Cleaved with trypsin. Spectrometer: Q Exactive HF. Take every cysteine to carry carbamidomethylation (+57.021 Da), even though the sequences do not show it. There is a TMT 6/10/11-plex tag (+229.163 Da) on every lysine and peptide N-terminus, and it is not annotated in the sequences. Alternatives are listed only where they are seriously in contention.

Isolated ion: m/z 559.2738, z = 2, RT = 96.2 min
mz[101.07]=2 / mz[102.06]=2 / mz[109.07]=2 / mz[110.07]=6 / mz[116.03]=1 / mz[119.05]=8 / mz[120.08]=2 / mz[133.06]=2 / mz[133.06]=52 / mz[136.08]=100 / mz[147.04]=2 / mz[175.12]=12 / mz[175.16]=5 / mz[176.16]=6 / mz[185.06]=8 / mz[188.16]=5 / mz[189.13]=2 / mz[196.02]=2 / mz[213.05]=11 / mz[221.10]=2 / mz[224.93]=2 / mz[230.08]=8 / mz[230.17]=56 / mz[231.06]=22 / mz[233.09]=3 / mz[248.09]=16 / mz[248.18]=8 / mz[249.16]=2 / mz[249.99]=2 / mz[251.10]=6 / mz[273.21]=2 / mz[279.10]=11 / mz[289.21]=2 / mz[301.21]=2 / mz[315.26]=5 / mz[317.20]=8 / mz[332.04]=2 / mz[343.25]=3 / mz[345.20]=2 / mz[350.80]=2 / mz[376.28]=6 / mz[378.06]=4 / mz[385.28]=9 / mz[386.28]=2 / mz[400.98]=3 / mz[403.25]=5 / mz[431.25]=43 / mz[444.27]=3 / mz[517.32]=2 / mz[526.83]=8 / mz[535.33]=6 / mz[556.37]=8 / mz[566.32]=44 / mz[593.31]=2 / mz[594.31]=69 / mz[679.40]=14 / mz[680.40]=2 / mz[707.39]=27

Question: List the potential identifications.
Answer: SNYLYDN, good

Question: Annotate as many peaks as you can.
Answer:
y1	133.06
y2	248.09
b1	317.20
b2	431.25
b3	594.31
b4	707.39
y1-NH3	116.03
y2-H2O	230.08
y2-NH3	231.06
a1	289.21
a2	403.25
a3	566.32
a4	679.40
internal YD-CO	251.10
internal YD	279.10
imm(Y)	136.08
whole tag	230.17

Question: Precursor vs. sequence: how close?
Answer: Calculation gives m/z 559.2718, hence an error of +3.6 ppm.

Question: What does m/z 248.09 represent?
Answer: m/z 248.09 corresponds to y2, i.e. the last 2 residues (DN), charge 1+.

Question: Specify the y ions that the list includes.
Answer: y1 and y2.

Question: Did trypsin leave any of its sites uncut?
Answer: The peptide contains none.